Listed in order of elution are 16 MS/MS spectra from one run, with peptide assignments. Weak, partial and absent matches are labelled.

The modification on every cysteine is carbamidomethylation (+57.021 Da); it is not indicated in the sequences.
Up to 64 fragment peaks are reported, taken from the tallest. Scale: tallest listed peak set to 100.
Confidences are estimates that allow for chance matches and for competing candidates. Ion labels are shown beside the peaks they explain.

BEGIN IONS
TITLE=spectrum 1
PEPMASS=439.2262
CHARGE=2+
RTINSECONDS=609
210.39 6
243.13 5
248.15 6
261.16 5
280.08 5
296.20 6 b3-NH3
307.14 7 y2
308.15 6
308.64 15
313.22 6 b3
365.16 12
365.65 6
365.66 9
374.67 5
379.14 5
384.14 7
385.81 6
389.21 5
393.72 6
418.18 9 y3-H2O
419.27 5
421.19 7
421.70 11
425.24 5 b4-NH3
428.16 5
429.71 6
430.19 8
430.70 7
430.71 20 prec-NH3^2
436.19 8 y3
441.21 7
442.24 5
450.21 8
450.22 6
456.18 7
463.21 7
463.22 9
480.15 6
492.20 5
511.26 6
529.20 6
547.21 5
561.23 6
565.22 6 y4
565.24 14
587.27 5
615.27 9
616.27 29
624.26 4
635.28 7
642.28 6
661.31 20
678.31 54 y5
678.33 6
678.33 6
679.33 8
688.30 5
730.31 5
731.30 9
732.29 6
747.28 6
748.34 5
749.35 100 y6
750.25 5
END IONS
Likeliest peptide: KAIEECK
Confidence: 0.95
Mods: only the fixed ones
Calculated monoisotopic mass: 876.4375 Da
Share of listed intensity explained: 36%
Backbone bonds with an ion: 5 of 6
Observed mass: 876.438 Da

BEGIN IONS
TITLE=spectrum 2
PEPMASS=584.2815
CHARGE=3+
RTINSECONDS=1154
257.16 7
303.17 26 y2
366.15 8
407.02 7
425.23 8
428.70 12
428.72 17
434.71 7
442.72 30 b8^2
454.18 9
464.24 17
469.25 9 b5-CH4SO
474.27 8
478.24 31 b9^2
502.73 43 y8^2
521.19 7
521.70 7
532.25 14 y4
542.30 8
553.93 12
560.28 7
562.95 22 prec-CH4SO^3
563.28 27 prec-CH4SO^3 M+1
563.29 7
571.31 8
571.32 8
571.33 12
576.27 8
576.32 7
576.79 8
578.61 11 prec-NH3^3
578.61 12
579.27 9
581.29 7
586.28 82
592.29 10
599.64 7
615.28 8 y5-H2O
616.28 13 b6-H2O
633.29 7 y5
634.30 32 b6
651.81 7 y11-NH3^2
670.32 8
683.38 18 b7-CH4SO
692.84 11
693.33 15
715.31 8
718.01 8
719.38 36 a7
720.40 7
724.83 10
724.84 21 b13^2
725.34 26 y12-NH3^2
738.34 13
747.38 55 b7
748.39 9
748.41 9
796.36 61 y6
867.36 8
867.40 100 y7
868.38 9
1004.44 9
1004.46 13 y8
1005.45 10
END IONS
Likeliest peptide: RGAM[Oxidation]TTIHAYTNDQR
Confidence: 0.99
Mods: oxidation on M4
Calculated monoisotopic mass: 1749.8217 Da
Share of listed intensity explained: 57%
Backbone bonds with an ion: 7 of 14
Observed mass: 1749.823 Da

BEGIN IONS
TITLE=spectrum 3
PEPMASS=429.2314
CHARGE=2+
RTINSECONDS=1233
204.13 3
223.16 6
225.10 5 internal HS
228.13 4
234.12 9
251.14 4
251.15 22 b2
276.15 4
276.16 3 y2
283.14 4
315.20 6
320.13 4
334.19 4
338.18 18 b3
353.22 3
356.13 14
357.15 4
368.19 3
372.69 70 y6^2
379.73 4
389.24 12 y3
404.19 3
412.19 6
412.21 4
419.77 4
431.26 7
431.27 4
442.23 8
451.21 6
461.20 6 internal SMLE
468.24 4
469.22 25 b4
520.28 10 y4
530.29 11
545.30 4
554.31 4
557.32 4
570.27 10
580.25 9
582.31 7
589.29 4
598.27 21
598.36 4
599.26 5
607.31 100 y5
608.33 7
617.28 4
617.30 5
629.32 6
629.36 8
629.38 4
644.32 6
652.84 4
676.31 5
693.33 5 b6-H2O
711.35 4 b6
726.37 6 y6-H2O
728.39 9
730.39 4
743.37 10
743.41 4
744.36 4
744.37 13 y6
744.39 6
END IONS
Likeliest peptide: LHSMLEK
Confidence: 0.99
Mods: none
Calculated monoisotopic mass: 856.4477 Da
Share of listed intensity explained: 51%
Backbone bonds with an ion: 6 of 6
Observed mass: 856.448 Da

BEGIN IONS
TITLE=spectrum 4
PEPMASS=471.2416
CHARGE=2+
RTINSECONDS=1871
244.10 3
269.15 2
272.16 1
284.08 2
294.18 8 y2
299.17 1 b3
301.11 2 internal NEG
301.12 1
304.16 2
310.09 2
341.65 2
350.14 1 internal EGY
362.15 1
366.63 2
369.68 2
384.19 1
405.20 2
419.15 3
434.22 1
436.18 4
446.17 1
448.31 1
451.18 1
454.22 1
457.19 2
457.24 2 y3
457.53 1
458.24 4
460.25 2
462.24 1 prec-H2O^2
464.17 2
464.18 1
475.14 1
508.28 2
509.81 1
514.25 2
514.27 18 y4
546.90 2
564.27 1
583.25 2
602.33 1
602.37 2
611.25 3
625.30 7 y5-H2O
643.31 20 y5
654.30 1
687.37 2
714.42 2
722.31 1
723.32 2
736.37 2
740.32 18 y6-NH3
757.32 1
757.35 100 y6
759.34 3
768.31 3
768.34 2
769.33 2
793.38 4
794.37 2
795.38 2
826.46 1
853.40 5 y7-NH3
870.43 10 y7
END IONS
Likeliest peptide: ALNEGYFK
Confidence: 0.99
Mods: none
Calculated monoisotopic mass: 940.4654 Da
Share of listed intensity explained: 67%
Backbone bonds with an ion: 6 of 7
Observed mass: 940.469 Da

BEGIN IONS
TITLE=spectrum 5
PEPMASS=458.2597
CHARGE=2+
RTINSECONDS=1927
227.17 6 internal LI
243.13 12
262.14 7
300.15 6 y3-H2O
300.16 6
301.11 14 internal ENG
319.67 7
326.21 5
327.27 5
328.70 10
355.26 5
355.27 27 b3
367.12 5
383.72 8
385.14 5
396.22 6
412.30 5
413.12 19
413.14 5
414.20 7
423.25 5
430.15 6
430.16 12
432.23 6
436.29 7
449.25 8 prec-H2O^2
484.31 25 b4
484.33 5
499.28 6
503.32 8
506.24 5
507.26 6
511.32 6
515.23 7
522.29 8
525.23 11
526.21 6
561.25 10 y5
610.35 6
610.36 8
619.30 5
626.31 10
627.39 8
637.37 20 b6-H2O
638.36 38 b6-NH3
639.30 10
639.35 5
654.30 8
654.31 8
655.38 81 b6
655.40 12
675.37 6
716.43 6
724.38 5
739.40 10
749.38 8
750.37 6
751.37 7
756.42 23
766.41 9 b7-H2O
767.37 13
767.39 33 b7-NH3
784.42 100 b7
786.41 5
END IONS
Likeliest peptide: KLIENGEL
Confidence: 0.85
Mods: none
Calculated monoisotopic mass: 914.5073 Da
Share of listed intensity explained: 49%
Backbone bonds with an ion: 4 of 7
Observed mass: 914.505 Da

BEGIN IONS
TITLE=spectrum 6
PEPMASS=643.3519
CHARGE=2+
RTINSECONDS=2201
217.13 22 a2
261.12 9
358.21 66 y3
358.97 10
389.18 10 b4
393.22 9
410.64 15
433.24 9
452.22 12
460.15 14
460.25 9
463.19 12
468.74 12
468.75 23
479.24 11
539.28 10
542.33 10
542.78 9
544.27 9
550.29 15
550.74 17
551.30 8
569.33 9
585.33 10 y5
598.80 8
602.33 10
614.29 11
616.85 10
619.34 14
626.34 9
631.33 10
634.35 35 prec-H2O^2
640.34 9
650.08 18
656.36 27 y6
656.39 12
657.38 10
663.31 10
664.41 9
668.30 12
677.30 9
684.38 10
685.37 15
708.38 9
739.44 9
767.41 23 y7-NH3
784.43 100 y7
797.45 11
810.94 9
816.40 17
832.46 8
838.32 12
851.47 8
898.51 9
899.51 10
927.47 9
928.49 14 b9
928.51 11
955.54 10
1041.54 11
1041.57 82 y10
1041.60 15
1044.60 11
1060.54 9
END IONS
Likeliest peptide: MLSGIQANIPNK
Confidence: 0.99
Mods: none
Calculated monoisotopic mass: 1284.6860 Da
Share of listed intensity explained: 40%
Backbone bonds with an ion: 6 of 11
Observed mass: 1284.689 Da

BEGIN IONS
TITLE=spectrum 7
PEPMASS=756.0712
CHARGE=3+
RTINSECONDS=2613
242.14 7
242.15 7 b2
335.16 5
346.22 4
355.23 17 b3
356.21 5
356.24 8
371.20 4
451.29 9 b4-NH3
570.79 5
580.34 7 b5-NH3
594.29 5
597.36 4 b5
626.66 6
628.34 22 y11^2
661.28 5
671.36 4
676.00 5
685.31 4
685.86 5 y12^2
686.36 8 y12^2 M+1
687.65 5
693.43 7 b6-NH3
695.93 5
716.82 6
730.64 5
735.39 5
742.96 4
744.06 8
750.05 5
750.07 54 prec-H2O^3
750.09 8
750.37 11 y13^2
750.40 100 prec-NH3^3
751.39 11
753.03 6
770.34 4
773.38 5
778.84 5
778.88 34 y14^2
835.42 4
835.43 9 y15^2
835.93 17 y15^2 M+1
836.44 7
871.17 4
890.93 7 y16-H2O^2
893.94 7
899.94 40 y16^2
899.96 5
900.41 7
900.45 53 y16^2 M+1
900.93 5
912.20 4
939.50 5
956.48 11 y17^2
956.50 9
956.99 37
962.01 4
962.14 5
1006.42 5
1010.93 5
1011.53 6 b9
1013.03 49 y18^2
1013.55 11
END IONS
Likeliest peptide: QLLIELGEDPDREGLKDTPK
Confidence: 0.90
Mods: none
Calculated monoisotopic mass: 2265.1852 Da
Share of listed intensity explained: 63%
Backbone bonds with an ion: 8 of 19
Observed mass: 2265.192 Da

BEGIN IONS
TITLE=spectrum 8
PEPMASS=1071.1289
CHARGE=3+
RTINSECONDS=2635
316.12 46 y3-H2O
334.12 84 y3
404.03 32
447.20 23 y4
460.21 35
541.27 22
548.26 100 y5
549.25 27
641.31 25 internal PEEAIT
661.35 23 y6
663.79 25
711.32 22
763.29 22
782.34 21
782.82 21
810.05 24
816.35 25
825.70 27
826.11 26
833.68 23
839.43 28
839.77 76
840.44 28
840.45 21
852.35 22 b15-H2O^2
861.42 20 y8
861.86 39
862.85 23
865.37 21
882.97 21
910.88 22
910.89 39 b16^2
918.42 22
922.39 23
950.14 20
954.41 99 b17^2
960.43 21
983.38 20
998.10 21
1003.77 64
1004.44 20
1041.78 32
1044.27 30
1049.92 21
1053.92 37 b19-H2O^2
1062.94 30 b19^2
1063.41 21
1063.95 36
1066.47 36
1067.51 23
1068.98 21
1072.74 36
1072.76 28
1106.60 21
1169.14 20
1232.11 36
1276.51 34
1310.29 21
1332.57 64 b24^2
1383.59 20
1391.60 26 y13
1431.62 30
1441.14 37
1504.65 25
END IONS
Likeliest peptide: TVVAREDDCVGCQACVSGCPEEAITIEDA
Confidence: 0.90
Mods: only the fixed ones
Calculated monoisotopic mass: 3210.3574 Da
Share of listed intensity explained: 32%
Backbone bonds with an ion: 8 of 28
Observed mass: 3210.365 Da

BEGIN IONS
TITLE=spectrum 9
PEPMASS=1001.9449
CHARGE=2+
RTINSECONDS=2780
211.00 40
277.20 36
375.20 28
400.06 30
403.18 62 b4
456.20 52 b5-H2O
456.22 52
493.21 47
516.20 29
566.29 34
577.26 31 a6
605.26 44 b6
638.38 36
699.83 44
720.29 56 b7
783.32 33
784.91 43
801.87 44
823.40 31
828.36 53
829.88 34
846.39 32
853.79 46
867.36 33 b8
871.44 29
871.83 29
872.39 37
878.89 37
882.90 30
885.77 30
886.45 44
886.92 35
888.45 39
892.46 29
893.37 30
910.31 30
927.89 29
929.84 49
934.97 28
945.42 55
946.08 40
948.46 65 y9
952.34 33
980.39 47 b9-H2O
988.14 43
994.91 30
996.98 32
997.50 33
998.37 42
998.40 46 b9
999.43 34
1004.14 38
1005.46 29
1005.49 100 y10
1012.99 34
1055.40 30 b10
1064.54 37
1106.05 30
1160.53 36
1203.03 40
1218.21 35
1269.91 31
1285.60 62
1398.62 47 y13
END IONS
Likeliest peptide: ETATAMDFMGGDINESVSK
Confidence: 0.90
Mods: none
Calculated monoisotopic mass: 2001.8660 Da
Share of listed intensity explained: 24%
Backbone bonds with an ion: 6 of 18
Observed mass: 2001.875 Da

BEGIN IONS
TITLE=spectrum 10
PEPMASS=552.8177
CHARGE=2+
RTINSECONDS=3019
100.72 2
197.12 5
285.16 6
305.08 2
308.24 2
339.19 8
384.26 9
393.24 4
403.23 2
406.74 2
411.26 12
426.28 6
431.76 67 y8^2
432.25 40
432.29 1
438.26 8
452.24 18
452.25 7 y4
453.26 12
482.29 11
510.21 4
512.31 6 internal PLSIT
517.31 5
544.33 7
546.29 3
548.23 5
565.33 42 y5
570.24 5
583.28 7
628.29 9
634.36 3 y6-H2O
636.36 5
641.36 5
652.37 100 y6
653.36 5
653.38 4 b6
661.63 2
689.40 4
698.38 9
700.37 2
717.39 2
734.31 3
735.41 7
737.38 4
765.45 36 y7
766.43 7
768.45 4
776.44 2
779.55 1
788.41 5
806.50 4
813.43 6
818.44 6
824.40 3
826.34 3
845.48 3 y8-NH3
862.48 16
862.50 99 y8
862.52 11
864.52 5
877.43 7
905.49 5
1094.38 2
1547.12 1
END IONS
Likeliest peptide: EIPLSITFGK
Confidence: 0.99
Mods: none
Calculated monoisotopic mass: 1103.6227 Da
Share of listed intensity explained: 53%
Backbone bonds with an ion: 5 of 9
Observed mass: 1103.621 Da

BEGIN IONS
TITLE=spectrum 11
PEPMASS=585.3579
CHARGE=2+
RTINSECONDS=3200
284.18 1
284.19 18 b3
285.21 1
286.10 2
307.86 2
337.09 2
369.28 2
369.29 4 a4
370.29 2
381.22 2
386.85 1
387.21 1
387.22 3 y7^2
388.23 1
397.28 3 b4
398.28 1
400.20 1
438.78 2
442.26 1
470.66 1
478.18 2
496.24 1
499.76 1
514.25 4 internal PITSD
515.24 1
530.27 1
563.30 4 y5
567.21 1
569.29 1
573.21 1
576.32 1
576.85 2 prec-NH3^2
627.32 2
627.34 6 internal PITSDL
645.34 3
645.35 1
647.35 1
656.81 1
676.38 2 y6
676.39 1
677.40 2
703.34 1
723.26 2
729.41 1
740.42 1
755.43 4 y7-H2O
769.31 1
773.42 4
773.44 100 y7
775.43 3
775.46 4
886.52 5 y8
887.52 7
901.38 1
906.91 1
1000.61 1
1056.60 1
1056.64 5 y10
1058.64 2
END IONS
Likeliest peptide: LGLIPITSDLK
Confidence: 0.99
Mods: none
Calculated monoisotopic mass: 1168.7067 Da
Share of listed intensity explained: 67%
Backbone bonds with an ion: 5 of 10
Observed mass: 1168.701 Da

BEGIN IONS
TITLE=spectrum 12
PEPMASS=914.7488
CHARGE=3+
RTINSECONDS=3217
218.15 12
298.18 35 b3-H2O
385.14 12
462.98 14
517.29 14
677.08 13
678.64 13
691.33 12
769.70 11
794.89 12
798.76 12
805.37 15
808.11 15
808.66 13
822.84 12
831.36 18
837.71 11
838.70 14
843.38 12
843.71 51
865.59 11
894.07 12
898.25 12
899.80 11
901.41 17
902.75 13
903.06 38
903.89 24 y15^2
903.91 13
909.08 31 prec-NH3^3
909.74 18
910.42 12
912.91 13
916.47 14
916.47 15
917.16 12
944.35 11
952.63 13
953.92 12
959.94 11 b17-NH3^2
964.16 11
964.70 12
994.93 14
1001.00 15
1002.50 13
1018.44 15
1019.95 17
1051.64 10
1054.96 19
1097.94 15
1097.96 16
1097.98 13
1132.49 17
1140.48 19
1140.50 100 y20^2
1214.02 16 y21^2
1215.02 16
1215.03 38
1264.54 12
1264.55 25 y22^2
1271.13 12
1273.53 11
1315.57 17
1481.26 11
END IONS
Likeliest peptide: LTTFSSAEVYGDYRDVMAEDVMDK
Confidence: 0.60
Observed mass: 2741.225 Da

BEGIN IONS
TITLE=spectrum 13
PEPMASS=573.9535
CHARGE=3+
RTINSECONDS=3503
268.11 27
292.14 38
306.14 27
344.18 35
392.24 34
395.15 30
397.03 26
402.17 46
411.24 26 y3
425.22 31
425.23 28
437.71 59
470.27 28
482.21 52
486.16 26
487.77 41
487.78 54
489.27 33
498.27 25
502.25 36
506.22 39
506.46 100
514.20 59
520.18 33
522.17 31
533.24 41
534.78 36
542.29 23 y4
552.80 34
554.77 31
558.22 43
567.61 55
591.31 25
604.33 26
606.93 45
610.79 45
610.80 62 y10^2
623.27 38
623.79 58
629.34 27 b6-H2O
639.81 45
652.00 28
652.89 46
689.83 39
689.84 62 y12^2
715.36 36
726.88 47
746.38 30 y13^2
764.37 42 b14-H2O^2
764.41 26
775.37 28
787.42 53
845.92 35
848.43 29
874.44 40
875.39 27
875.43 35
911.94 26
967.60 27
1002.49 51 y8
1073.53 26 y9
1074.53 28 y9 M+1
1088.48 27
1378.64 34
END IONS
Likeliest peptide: EVITGFAESMLMHVR
Confidence: 0.99
Mods: none
Calculated monoisotopic mass: 1718.8484 Da
Share of listed intensity explained: 16%
Backbone bonds with an ion: 7 of 14
Observed mass: 1718.839 Da

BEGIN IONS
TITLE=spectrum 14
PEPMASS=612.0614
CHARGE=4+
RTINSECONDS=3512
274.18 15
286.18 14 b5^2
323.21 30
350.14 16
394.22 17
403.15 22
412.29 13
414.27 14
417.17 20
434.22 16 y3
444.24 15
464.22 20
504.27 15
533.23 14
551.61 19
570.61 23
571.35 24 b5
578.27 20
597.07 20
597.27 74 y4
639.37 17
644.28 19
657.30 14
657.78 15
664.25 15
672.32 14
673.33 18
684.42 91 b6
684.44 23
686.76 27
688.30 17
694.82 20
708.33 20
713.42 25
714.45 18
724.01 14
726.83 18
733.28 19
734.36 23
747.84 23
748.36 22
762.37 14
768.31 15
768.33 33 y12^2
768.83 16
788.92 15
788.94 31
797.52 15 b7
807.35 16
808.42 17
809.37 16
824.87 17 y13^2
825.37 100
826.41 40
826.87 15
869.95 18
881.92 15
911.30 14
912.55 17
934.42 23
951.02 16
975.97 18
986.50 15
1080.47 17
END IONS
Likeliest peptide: KTIVELLIANHPMDCLYCVR
Confidence: 0.90
Mods: only the fixed ones
Calculated monoisotopic mass: 2444.2378 Da
Share of listed intensity explained: 20%
Backbone bonds with an ion: 6 of 19
Observed mass: 2444.216 Da

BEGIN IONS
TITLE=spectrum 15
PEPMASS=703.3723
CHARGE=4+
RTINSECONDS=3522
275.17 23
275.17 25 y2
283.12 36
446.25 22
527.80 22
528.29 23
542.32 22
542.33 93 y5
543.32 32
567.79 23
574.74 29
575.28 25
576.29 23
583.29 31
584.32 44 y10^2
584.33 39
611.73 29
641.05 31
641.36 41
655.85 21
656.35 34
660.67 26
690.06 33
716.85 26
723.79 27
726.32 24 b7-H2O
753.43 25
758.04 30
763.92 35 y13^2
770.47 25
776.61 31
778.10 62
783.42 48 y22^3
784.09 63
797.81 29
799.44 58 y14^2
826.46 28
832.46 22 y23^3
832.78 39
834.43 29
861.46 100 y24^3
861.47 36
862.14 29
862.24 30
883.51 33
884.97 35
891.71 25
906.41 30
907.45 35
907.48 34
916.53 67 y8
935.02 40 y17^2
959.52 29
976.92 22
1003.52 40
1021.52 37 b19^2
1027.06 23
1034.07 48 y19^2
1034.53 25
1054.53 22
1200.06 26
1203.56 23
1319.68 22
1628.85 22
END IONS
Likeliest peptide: EVSFSGHPTLGTAFVINHFLNPGIQK
Confidence: 0.90
Mods: none
Calculated monoisotopic mass: 2809.4551 Da
Share of listed intensity explained: 30%
Backbone bonds with an ion: 12 of 25
Observed mass: 2809.460 Da

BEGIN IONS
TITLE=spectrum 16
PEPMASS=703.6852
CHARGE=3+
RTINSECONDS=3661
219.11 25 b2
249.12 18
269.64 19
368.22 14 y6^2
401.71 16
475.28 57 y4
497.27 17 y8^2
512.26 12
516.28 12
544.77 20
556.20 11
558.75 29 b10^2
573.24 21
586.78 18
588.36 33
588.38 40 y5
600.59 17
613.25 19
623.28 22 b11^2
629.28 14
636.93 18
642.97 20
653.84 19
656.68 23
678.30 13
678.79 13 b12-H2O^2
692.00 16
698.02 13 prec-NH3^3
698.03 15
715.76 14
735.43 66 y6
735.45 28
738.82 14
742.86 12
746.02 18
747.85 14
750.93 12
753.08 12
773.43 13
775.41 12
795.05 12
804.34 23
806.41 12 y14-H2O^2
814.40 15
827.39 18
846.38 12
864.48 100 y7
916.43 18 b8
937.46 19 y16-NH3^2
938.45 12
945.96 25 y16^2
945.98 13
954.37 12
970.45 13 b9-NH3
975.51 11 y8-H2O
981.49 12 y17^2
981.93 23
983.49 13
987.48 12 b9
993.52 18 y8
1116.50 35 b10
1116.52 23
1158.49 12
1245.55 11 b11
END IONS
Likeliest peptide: FANFHLADAEEEFLTNLK
Confidence: 0.99
Mods: none
Calculated monoisotopic mass: 2108.0215 Da
Share of listed intensity explained: 46%
Backbone bonds with an ion: 9 of 17
Observed mass: 2108.034 Da

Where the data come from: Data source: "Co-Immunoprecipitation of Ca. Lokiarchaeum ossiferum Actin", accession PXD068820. The analysed material came from Candidatus Lokiarchaeum ossiferum. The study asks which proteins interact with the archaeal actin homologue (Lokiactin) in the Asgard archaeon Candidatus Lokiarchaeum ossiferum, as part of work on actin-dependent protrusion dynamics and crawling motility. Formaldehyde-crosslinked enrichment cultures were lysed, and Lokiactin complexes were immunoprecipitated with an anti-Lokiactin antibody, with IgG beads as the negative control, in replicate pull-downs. Recorded for this sample: material: formaldehyde-crosslinked cell lysate; treatment: anti-Lokiactin antibody pull-down; extract: immunoprecipitation, on-bead digest. Digestion enzyme: trypsin. Spectra from timsTOF HT.